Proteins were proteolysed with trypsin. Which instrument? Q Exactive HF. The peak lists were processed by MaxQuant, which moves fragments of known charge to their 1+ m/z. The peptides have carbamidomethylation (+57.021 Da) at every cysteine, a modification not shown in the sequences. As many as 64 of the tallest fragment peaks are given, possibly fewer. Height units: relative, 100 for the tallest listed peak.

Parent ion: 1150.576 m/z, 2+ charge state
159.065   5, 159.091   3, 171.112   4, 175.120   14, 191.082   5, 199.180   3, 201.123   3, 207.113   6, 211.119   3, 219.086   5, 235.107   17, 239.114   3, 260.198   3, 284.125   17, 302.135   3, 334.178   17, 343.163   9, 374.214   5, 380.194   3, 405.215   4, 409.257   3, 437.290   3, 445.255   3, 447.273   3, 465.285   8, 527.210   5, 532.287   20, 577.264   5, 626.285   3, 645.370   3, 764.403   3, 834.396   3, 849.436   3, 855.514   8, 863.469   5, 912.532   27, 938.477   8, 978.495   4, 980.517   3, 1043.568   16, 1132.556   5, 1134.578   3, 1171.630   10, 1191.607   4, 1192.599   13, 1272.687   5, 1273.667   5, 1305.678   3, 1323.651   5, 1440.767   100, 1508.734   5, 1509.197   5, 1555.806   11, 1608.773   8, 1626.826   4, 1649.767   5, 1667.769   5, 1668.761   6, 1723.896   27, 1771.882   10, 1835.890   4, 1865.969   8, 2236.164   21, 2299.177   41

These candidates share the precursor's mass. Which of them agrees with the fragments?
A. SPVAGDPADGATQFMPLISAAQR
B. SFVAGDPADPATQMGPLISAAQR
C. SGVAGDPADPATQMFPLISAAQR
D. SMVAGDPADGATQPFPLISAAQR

B

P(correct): 99%
Interpreted peaks: [(171.11, "internal VA"), (175.12, "y(1)"), (201.12, "internal IS"), (207.11, "a(2)"), (235.11, "b(2)"), (284.13, "internal DPA"), (334.18, "b(3)"), (343.16, "internal VAGD"), (374.21, "y(3)"), (405.22, "b(4)"), (445.26, "y(4)"), (532.29, "y(5)"), (577.26, "b(6)"), (645.37, "y(6)"), (855.51, "y(8)"), (912.53, "y(9)"), (1043.57, "y(10)"), (1171.63, "y(11)"), (1272.69, "y(12)"), (1440.77, "y(14)"), (1555.81, "y(15)"), (1626.83, "y(16)"), (1723.90, "y(17)")]